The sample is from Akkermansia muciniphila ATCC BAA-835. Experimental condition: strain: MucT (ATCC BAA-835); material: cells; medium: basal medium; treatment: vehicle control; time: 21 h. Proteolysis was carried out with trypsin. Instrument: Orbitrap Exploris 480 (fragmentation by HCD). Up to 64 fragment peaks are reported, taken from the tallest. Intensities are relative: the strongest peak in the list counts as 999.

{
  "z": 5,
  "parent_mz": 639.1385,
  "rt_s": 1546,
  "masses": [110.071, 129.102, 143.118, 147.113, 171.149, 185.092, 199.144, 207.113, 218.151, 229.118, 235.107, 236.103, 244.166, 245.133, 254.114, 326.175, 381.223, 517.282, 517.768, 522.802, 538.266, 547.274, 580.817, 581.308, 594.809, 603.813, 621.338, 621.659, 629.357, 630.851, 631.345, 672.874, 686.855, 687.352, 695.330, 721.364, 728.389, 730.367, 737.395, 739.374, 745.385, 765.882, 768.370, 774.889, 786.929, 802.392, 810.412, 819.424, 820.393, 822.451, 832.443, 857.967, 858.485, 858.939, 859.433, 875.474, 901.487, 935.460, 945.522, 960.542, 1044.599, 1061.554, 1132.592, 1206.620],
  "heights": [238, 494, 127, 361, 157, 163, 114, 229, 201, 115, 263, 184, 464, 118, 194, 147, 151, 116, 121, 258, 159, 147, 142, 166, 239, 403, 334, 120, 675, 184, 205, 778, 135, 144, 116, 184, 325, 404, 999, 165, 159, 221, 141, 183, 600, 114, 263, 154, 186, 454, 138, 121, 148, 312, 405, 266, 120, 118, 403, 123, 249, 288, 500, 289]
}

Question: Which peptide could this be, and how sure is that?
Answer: EMKEHLPDLLPSSAAVESPSLKNSLHHPK
ID confidence: confident

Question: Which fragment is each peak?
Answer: 110.07 -> immonium H, 129.10 -> y1-H2O, 147.11 -> y1, 185.09 -> int(PS), 229.12 -> int(DL), 244.17 -> y2, 381.22 -> y3, 538.27 -> b9-H2O^2+, 547.27 -> b9^2+, 594.81 -> b10-H2O^2+, 603.81 -> b10^2+, 629.36 -> y11^2+, 672.87 -> y12^2+, 686.86 -> b12-H2O^2+, 687.35 -> b12-H2O^2+ isotope, 728.39 -> y13-H2O^2+, 730.37 -> b13-H2O^2+, 737.40 -> y13^2+, 739.37 -> b13^2+, 765.88 -> b14-H2O^2+, 768.37 -> b6, 774.89 -> b14^2+, 786.93 -> y14^2+, 810.41 -> b15^2+, 822.45 -> y15^2+, 832.44 -> y7, 857.97 -> y16^2+, 901.49 -> y17^2+, 960.54 -> y8, 1206.62 -> b10
Probable second peptide in the scan: SFVSLRGQWAK, 2+, precursor 639.85. Ions: 218.15 -> y2, 235.11 -> b2, 875.47 -> b8, 945.52 -> y8, 1044.60 -> y9, 1061.55 -> b9, 1132.59 -> b10